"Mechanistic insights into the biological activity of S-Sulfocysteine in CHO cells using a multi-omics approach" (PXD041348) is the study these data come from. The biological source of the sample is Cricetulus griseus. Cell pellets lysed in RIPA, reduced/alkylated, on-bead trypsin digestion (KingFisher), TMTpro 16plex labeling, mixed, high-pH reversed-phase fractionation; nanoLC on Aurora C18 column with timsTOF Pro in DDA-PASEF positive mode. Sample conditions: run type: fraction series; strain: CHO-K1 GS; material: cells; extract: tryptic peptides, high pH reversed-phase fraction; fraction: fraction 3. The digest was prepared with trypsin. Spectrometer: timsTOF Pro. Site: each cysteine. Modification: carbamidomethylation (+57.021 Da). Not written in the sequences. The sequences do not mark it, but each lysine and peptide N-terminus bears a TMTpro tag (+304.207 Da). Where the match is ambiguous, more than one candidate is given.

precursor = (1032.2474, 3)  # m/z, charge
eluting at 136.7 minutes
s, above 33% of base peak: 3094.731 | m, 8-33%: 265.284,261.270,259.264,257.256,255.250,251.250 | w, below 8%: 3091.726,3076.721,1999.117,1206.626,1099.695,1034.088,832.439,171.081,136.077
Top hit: TLLQGSGCLAGIYLEDSKEK (confidence 60%)
Precursor neutral mass: 3093.720 Da
Annotated peaks: Y immonium = 136.077, y4 = 1099.695, precursor = 3094.731